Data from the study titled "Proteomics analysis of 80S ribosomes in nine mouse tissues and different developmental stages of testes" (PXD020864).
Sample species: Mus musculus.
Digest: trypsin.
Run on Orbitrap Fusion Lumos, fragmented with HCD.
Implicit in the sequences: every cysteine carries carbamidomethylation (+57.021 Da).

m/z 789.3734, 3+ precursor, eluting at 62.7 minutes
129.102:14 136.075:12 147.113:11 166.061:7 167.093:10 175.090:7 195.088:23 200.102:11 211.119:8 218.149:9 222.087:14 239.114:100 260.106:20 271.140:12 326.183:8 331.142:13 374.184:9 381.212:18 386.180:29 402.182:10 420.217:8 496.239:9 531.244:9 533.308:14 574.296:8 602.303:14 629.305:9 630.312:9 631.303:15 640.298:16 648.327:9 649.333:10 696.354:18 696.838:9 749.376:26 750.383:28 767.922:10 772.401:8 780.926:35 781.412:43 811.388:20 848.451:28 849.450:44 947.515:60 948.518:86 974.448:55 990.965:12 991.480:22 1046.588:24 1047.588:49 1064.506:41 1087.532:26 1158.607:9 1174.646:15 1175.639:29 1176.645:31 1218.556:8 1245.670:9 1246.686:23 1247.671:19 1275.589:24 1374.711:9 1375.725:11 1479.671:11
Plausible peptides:
- THFGGGKTTGFGMIYDSLDYAK (confidence 99%)
Chemical formula: C107H156N26O33S; Theoretical neutral mass: 2365.1049 Da; Mass error: -2.7 ppm; Backbone bonds with an ion: 13 of 21; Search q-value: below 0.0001; From protein: Small ribosomal subunit protein eS24 (Rps24, P62849); Location: 62-83; Observed mass: 2365.098 Da; Residues whose order the peaks leave open: T1-H2, G4-T9, G10-F11, S17-L18
What each peak is: 129.102: y1-H2O; 136.075: Y immonium; 147.113: y1; 211.119: a2; 218.149: y2; 239.114: b2; 381.212: y3; 386.180: b3; 496.239: y4; 631.303: b13-H2O++; 640.298: b13++; 696.354: y6; 696.838: b14++; 811.388: y7; 974.448: y8; 990.965: y19++; 1064.506: y20++; 1087.532: y9; 1218.556: y10; 1275.589: y11; 1479.671: y13
Further peaks fit a co-eluting peptide: AMGAAQVVVTDLSASR (2+, m/z 788.41): 260.106: b3; 331.142: b4; 402.182: b5; 420.217: y4; 629.305: b7; 648.327: y6; 749.376: y7; 848.451: y8; 947.515: y9; 1046.588: y10; 1174.646: y11; 1245.670: y12